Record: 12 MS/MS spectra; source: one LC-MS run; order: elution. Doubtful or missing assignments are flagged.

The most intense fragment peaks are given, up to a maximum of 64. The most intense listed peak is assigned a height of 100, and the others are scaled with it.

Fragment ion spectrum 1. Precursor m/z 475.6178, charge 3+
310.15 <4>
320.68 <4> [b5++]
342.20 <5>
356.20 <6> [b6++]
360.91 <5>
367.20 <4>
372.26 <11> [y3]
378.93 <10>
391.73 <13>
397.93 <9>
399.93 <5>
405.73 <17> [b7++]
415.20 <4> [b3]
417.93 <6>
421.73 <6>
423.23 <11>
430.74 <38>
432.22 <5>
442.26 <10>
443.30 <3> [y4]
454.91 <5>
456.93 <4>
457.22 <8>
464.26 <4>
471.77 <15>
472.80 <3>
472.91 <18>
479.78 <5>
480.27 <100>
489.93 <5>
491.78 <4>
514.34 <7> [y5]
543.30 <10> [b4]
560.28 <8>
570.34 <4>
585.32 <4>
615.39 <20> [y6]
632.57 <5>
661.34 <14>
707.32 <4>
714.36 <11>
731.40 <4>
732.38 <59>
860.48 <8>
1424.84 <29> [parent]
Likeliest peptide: REEKPAVTAAPKK
Confidence in the match: near certain, 99%
Modifications: none
Cleavages seen: 8 of 12

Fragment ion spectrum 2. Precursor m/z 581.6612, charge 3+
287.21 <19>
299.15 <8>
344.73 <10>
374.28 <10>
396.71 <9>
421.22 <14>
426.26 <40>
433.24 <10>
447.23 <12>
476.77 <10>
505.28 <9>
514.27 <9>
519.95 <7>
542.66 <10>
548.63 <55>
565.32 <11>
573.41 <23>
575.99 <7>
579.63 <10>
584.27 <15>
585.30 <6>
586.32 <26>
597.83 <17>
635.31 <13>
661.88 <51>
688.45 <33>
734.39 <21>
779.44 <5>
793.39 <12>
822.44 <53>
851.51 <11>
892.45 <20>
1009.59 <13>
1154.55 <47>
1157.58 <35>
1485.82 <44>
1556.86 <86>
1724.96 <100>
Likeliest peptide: no peptide assigned

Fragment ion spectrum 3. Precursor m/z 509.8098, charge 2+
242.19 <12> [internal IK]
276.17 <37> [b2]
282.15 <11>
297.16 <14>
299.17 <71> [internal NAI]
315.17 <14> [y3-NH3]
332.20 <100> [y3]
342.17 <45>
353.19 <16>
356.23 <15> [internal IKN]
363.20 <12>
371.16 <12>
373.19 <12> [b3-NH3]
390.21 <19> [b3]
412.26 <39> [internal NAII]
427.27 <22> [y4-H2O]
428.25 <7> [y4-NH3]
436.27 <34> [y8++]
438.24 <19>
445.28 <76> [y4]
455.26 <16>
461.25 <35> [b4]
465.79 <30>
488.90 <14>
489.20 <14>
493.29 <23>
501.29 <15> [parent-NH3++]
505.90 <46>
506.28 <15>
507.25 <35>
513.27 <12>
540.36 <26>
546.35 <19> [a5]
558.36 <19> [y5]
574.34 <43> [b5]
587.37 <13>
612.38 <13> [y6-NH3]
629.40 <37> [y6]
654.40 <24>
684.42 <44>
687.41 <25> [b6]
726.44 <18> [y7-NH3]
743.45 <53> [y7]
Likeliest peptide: FKNAIIKNA
Confidence in the match: near certain, 99%
Modifications: none
Cleavages seen: 6 of 8

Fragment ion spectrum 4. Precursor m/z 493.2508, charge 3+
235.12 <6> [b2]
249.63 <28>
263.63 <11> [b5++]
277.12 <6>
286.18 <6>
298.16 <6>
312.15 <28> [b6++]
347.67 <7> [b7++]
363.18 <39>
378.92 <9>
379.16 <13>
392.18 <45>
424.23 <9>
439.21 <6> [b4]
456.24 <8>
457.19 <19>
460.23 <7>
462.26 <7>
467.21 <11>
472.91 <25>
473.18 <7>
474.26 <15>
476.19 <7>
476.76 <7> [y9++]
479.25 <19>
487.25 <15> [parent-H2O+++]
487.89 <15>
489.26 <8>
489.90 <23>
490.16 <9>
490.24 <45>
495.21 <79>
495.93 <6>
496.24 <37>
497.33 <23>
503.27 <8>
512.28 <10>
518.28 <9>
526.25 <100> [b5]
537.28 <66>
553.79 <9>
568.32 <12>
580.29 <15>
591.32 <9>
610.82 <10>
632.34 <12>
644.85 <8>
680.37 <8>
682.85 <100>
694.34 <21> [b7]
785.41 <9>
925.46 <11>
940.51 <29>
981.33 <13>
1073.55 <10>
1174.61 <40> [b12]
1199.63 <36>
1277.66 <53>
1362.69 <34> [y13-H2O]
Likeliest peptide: PHFGSPAQSPAPER
Confidence in the match: toss-up, 50%

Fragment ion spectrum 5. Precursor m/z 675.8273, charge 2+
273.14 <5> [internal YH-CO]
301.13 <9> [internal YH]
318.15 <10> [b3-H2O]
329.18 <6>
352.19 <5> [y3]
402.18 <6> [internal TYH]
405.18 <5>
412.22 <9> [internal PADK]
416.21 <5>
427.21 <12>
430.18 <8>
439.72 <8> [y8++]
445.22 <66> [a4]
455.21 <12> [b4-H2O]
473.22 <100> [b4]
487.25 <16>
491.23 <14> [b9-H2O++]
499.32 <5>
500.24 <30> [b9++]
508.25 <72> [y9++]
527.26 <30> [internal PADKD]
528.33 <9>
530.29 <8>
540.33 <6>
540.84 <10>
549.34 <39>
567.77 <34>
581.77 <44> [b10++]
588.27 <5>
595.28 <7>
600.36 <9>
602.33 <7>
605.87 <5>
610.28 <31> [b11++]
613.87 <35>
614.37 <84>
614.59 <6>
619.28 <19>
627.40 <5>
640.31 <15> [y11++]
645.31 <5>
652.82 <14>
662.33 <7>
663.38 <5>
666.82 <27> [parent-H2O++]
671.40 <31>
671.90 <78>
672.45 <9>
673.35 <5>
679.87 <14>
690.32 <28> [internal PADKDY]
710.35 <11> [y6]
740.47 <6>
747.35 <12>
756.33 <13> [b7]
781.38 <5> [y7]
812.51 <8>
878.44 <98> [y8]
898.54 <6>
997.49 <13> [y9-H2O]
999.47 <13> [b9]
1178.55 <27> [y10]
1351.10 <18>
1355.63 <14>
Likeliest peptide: ATYHPADKDYGL
Confidence in the match: near certain, 99%
Modifications: none
Cleavages seen: 10 of 11

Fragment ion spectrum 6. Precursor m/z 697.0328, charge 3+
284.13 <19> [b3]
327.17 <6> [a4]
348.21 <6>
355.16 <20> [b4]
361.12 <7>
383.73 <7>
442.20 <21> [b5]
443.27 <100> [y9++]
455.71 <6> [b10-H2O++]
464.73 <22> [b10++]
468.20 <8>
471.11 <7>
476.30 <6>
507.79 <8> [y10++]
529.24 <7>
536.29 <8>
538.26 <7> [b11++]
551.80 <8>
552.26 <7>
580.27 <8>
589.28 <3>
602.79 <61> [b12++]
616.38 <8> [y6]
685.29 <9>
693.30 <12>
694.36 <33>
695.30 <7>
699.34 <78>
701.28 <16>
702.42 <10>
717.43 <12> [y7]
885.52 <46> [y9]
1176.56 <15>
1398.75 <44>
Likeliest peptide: PADASGTEKAFEPATGRVIAT
Confidence in the match: very likely, 90%
Modifications: none
Cleavages seen: 8 of 20

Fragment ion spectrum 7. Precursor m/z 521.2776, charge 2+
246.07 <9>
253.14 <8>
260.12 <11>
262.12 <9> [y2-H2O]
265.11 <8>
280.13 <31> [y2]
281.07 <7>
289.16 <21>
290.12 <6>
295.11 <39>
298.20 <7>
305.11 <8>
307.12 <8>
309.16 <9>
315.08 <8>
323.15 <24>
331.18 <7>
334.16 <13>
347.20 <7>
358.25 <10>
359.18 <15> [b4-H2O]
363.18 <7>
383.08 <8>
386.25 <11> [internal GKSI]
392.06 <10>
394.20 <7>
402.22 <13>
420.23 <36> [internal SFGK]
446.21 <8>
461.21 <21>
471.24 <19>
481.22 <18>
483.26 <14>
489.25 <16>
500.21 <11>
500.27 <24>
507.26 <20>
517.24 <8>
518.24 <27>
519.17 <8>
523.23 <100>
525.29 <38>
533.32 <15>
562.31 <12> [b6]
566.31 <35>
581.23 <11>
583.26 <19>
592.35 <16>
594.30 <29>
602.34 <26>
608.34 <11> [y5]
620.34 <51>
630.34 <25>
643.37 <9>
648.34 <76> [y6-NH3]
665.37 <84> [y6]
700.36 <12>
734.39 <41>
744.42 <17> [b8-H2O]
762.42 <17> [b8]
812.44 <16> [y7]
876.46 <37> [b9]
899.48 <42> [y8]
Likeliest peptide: AASFGKSINF
Confidence in the match: near certain, 99%
Modifications: none
Cleavages seen: 7 of 9

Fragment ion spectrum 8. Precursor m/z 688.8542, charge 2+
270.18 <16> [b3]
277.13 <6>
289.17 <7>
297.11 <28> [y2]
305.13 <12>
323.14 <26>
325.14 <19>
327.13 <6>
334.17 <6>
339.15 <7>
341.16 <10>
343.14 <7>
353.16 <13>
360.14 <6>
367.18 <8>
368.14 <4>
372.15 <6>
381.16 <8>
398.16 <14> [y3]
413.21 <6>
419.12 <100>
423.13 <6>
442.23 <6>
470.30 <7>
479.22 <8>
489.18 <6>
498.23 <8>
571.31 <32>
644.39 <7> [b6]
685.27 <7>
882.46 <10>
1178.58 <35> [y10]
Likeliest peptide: VVAAFRTYATDY
Confidence in the match: very likely, 90%
Modifications: none
Cleavages seen: 5 of 11

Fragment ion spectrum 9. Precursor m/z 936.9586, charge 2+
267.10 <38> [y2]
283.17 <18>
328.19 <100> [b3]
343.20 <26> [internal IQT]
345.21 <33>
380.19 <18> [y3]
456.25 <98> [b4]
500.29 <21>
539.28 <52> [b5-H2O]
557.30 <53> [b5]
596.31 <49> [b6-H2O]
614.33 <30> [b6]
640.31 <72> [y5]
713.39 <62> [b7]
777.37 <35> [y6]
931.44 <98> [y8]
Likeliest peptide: DVIQTGVDNPGHPYIM[Oxidation]T
Confidence in the match: near certain, 99%
Modifications: oxidation on M16
Cleavages seen: 10 of 16

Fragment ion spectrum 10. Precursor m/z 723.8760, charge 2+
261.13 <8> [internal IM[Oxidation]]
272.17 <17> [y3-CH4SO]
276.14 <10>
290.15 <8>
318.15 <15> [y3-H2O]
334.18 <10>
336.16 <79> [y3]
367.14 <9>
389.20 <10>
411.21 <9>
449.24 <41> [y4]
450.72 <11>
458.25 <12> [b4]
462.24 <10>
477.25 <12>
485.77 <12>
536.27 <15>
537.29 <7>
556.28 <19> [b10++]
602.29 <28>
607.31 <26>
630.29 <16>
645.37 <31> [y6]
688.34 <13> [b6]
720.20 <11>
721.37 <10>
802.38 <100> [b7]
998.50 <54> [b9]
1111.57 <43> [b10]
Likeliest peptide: [Acetyl]-STARTENPVIM[Oxidation]GL
Confidence in the match: very likely, 90%
Modifications: acetylation on the N-terminus and oxidation on M11
Cleavages seen: 5 of 12

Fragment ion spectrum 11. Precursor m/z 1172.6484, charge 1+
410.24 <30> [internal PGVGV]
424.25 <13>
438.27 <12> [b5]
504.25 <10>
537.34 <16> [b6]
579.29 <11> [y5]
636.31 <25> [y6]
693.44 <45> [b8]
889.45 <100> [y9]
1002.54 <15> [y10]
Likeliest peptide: VALPGVGVSM[Oxidation]LN
Confidence in the match: very likely, 95%
Modifications: oxidation on M10
Cleavages seen: 6 of 11

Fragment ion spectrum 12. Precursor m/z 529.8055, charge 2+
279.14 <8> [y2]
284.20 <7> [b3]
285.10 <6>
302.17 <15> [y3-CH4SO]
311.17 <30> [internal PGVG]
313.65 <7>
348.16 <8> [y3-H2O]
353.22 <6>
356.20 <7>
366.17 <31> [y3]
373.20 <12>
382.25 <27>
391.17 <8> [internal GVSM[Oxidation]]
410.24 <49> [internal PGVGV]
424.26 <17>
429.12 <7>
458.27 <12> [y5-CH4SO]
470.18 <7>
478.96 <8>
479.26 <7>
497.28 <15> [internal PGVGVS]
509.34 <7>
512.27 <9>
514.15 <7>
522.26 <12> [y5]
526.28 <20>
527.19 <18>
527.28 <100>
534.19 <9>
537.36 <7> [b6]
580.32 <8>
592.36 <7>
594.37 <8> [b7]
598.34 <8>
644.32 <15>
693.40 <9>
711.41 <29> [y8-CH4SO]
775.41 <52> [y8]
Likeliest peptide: VALPGVGVSM[Oxidation]L
Confidence in the match: near certain, 99%
Modifications: oxidation on M10
Cleavages seen: 5 of 10

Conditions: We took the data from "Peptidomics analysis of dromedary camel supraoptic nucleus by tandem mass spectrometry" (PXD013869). The sample analysed here came from Camelus dromedarius. Experimental condition: run type: fraction series; material: supraoptic nucleus; setting: summer; extract: aqueous 2,5-dihydroxybenzoic acid extract, C18 HPLC fraction. Data were acquired on peptides that had not been treated with a protease. Instrument of acquisition: impact HD.